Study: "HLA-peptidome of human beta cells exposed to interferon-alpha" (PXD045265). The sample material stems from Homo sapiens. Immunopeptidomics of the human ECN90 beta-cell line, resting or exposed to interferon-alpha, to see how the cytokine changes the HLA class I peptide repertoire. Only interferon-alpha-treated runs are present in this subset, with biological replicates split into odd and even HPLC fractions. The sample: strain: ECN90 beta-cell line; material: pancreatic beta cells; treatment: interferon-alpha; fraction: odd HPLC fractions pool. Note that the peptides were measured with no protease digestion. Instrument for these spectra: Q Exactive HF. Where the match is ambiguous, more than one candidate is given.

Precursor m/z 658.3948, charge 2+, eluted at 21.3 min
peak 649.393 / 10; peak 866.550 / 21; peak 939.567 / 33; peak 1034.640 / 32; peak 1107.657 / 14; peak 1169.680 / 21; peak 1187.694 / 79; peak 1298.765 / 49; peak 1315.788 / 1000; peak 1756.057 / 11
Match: RLRGTKTVQEK
Certainty: low
Observed mass: 1314.775 Da
Annotated peaks: 1169.68: b10 | 649.39: precursor-H2O 2+ | 1315.79: precursor